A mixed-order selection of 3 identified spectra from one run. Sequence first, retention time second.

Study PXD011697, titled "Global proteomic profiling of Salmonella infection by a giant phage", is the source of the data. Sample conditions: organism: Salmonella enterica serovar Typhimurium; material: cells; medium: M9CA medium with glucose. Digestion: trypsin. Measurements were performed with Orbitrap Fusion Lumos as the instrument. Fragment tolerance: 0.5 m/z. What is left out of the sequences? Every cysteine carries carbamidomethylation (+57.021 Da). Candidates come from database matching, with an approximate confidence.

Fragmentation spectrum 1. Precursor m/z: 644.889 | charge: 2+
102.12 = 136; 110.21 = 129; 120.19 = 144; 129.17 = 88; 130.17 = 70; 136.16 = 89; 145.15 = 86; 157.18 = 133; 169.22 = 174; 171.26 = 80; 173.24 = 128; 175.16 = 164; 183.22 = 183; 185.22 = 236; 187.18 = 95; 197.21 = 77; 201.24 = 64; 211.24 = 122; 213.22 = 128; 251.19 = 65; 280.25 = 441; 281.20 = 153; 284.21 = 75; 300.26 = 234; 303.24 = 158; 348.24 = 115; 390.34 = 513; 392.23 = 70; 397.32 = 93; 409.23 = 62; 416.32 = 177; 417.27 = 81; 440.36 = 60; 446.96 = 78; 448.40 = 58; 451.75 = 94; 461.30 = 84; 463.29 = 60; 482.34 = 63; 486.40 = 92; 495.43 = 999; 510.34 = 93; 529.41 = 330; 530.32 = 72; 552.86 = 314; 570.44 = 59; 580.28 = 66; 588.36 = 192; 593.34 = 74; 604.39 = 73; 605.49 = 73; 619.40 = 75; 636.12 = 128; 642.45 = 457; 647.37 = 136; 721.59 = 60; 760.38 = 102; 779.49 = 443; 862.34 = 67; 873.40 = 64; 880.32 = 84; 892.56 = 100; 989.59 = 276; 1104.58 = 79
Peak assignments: 175.16 [y1 +R], 303.24 [y3 +GA], 416.32 [y4 +L], 529.41 [y5 +I], 642.45 [y6 +L], 779.49 [y7 +H], 390.34 [y7²⁺], 892.56 [y8 +L], 446.96 [y8²⁺], 989.59 [y9 +P], 495.43 [y9²⁺], 1104.58 [y10 +D], 552.86 [y10²⁺], 588.36 [y11²⁺ +A], 185.22 [b2 +LA], 300.26 [b3 +D], 397.32 [b4 +P], 510.34 [b5 +L], 647.37 [b6 +H], 760.38 [b7 +L], 482.34 [a5], 619.40 [a6], 157.18 [a2 or y1-H2O], 636.12 [prec-H2O²⁺], 110.21 [imm. H], 530.32 [y5 M+1]
Suggested sequence: LADPLHLILGAR
Estimated confidence: confident
Eluted at 97.4 min

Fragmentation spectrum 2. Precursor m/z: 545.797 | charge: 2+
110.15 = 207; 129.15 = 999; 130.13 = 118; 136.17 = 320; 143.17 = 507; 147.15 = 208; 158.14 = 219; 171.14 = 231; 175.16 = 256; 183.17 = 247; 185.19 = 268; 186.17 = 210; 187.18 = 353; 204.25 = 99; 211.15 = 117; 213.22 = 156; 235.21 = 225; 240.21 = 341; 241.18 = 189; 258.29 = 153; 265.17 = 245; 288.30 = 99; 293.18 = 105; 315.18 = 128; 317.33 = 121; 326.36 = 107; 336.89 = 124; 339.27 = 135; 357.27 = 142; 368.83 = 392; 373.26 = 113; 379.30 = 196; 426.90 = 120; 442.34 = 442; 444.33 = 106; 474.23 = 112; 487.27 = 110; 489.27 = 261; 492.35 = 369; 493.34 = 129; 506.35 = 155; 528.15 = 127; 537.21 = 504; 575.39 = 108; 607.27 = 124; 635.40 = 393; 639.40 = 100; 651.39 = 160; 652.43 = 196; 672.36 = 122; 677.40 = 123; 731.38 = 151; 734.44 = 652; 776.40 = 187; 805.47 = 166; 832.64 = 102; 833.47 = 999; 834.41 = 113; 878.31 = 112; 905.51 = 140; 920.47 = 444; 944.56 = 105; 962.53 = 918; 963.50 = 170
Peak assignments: 175.16 [y1 +R], 288.30 [y2 +L], 506.35 [y3 +W(+31.99)], 635.40 [y4 +E], 734.44 [y5 +V], 833.47 [y6 +V], 962.53 [y7 +E], 258.29 [b2 +KE], 357.27 [b3 +V], 158.14 [y1-NH3], 489.27 [y3-NH3], 944.56 [y7-H2O], 240.21 [b2-H2O], 339.27 [b3-H2O], 537.21 [prec-H2O²⁺], 834.41 [y6 M+1], 963.50 [y7 M+1]
Suggested sequence: KEVVEW(+31.99)LR
Estimated confidence: fairly confident
Eluted at 45.2 min

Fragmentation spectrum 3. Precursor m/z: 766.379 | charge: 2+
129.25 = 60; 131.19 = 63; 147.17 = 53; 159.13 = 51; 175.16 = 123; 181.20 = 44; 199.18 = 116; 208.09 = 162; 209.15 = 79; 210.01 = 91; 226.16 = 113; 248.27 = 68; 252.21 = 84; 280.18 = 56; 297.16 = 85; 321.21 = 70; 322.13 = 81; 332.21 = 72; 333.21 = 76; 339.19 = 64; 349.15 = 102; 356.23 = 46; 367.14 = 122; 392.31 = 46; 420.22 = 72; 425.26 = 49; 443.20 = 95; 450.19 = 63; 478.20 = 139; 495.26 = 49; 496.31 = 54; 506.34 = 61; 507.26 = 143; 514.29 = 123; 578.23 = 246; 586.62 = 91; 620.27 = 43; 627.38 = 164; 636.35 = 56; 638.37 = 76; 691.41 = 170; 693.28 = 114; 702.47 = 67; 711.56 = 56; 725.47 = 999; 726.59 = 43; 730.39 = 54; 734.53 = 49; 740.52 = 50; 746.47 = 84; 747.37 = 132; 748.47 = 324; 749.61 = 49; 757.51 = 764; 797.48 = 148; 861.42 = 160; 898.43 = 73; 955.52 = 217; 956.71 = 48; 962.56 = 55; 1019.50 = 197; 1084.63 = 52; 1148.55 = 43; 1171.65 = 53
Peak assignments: 175.16 [y1 +R], 322.13 [y2 +M(+15.99)], 450.19 [y4 +GA], 507.26 [y5 +G], 578.23 [y6 +A], 691.41 [y7 +I], 861.42 [y9 +GI], 962.56 [y10 +T], 1019.50 [y11 +G], 1148.55 [y12 +E], 702.47 [y15²⁺ +PAS], 226.16 [b2 +QP], 297.16 [b3 +A], 208.09 [b2-H2O], 280.18 [b3-NH3], 367.14 [b4-NH3], 495.26 [b5-H2O], 496.31 [b5-NH3], 356.23 [a4], 757.51 [prec-H2O²⁺]
Suggested sequence: QPASEGTGIIAGGAM(+15.99)R
Estimated confidence: confident
Eluted at 41.1 min